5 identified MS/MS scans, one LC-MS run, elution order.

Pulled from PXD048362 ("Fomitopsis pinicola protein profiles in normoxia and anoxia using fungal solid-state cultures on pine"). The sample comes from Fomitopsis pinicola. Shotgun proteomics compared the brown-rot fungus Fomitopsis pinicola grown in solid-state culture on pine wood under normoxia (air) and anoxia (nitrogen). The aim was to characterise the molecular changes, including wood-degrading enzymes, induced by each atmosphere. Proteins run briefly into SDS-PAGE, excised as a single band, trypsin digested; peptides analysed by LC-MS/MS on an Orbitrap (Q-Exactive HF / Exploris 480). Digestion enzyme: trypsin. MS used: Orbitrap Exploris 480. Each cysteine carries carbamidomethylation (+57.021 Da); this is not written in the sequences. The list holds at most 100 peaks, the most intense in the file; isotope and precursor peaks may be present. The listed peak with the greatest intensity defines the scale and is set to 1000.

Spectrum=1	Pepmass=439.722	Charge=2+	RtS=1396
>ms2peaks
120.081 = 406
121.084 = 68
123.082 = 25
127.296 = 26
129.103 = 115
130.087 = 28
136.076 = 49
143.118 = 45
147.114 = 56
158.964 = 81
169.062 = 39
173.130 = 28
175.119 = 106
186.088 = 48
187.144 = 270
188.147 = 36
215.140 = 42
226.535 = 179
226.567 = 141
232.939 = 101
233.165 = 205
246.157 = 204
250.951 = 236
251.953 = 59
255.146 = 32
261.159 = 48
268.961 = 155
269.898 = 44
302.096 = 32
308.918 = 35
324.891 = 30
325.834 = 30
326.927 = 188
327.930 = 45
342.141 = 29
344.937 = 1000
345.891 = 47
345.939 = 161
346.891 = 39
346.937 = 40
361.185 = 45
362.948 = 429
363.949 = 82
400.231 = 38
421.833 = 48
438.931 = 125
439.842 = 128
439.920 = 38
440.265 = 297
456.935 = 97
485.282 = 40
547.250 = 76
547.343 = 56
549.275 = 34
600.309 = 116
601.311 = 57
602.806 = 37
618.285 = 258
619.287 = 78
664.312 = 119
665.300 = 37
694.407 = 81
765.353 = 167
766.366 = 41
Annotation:
175.119,y1
246.157,y2
361.185,y3
547.250,y5
618.285,y6
765.353,y7
261.159,b2
233.165,a2
302.096,ADD internal
120.081,imm F
121.084,imm F isotope
619.287,y6 isotope
Match: IFAADDAR - 0.99
Matched intensity: 24% | Neutral mass: 877.429 Da

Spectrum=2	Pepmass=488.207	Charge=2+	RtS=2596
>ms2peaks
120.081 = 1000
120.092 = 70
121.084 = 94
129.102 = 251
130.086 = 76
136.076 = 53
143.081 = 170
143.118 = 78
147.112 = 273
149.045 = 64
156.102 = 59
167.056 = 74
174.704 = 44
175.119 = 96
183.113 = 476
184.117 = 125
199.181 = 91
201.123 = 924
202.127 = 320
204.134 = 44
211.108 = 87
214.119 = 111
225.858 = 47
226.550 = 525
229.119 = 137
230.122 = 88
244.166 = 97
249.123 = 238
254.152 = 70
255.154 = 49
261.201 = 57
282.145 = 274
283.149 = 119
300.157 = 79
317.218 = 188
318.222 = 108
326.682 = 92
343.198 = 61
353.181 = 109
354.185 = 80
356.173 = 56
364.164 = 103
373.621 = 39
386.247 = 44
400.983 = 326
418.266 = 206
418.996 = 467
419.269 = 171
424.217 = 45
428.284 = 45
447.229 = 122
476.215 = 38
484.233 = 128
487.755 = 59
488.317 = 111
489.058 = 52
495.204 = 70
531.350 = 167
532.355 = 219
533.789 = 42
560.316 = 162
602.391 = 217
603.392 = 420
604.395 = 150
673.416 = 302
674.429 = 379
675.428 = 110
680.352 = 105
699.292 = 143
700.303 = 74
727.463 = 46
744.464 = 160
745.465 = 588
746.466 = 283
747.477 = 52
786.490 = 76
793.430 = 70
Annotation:
147.112,y1
204.134,y2
364.164,y3
495.204,y4
699.292,y6
129.102,y1-H2O
130.086,y1-NH3
249.123,a2
120.081,imm F
121.084,imm F isotope
Match: FEGFMCGK - 0.99
Matched intensity: 18% | Neutral mass: 974.399 Da
Probably co-isolated: EVAAALTGLK, 2+, precursor 486.79. Ions: b2 229.119, b3 300.157, y3 317.218, y4 418.266, y5 531.350, y8 744.464

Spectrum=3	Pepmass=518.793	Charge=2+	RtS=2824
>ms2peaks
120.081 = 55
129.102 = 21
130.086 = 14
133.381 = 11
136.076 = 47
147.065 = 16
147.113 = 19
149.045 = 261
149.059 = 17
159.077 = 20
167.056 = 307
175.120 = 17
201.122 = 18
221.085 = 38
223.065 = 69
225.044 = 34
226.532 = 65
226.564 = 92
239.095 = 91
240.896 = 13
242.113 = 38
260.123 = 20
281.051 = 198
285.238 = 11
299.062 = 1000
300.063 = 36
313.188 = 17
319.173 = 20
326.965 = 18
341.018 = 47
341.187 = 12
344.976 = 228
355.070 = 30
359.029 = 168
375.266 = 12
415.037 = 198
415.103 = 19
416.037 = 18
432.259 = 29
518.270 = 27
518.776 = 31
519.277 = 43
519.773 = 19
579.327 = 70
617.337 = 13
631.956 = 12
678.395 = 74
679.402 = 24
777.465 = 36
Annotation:
175.120,y1
319.173,y3
432.259,y4
579.327,y5
678.395,y6
777.465,y7
159.077,b2
260.123,b3
242.113,b3-H2O
341.187,b4-H2O
120.081,imm F
679.402,y6 isotope
Match: TGTVVFLGSR - 0.90
Matched intensity: 11% | Neutral mass: 1035.571 Da

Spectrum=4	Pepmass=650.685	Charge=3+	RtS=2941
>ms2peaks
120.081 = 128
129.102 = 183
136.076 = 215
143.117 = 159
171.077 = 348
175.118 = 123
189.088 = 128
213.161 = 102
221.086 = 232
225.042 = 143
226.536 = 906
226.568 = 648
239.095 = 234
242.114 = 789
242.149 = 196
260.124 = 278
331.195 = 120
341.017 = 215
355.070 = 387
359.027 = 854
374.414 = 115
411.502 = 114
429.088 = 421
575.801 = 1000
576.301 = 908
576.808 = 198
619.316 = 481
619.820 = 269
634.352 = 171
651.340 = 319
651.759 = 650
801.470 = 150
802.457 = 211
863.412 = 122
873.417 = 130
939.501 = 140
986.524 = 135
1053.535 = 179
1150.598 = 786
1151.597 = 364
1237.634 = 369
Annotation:
175.118,y1
634.352,y6
939.501,y9
1053.535,y11
1150.598,y12
575.801,y12++
1237.634,y13
619.316,y13++
189.088,b2
260.124,b3
171.077,b2-H2O
242.114,b3-H2O
242.149,GAI internal
576.301,y12++ isotope
576.808,y12++ 2nd isotope
619.820,y13++ isotope
1151.597,y12 isotope
Match: STAVGAILSPGGPAHSTLASR - 0.90
Matched intensity: 49% | Neutral mass: 1949.033 Da

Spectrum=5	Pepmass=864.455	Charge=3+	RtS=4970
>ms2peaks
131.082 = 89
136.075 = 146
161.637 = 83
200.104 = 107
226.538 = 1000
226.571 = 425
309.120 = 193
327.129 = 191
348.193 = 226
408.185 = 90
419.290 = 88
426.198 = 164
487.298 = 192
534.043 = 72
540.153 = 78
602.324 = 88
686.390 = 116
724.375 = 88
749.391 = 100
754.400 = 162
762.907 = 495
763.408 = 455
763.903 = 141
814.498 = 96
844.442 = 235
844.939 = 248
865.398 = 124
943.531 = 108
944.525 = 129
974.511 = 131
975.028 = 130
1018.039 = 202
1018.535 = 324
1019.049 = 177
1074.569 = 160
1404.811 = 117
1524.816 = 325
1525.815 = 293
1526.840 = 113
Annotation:
487.298,y5
602.324,y6
943.531,y9
1524.816,y14
762.907,y14++
844.442,y15++
974.511,y17++
1018.039,y18++
1074.569,y19++
754.400,y14-NH3++
327.129,b4-H2O
426.198,b5-H2O
348.193,ISF internal
136.075,imm Y
763.408,y14++ isotope
763.903,y14++ 2nd isotope
844.939,y15++ isotope
1018.535,y18++ isotope
1525.815,y14 isotope
Match: EGGTVISFLYPNQNKEIVDGLAAR - 0.90
Matched intensity: 56% | Neutral mass: 2590.343 Da